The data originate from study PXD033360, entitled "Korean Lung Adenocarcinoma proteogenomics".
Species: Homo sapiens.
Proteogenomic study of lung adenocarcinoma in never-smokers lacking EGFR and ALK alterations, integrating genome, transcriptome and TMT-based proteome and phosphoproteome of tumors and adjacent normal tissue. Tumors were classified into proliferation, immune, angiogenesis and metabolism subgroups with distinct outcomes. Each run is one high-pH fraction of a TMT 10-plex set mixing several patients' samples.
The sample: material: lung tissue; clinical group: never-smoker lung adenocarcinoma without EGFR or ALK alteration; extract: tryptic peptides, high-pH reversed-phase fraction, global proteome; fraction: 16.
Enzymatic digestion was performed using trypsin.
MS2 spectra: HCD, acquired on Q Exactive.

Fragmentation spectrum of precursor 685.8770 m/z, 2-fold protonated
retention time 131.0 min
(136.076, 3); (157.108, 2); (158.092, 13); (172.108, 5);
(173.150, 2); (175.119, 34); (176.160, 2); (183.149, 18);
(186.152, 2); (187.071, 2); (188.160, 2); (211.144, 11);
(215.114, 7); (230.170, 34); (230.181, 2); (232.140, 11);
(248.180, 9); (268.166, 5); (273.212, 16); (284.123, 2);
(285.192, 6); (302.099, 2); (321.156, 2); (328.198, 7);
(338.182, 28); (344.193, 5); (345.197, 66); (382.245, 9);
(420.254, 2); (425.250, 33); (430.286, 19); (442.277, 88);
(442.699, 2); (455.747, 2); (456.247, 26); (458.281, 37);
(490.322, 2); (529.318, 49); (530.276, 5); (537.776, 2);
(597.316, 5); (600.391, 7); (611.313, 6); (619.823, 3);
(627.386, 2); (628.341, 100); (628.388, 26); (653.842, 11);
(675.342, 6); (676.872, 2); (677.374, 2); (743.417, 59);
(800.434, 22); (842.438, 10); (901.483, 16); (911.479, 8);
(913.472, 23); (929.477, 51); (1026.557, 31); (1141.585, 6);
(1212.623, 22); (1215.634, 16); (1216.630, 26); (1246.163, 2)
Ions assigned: 628.34 (y6) | 442.28 (y4) | 345.20 (b1) | 743.42 (b5) | 929.48 (b7) | 529.32 (b3) | 458.28 (b2) | 230.17 (cleaved tag) | 175.12 (y1) | 425.25 (y4-NH3) | 1026.56 (y10) | 628.39 (b4) | 913.47 (y9) | 800.43 (b6) | 430.29 (a2) | 183.15 (int PL-CO) | 901.48 (a7) | 158.09 (y1-NH3) | 232.14 (y2) | 211.14 (int PL) | 842.44 (y8) | 328.20 (y3-NH3) | 215.11 (y2-NH3) | 600.39 (a4) | 611.31 (y6-NH3) | 268.17 (int PLG) | 187.07 (int GE) | 677.37 (precursor-H2O++ 13C) | 676.87 (precursor-H2O++) | 302.10 (int DGE) | 157.11 (y1-H2O) | 284.12 (int GEP)
Proposed peptide: [TMT6plex]-DIAVDGEPLGR
Posterior probability: 0.99
Chemical formula: C56[13C]4H100N15[15N]O20
Mass error: -0.7 ppm
Matched intensity: 77%
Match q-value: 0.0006
Source protein: Peptidyl-prolyl cis-trans isomerase A (PPIA, P62937)
Position in protein: 9-19
Taxon: Homo sapiens
Termini: one end was not made by the enzyme
Residues whose order the peaks leave open: P8-L9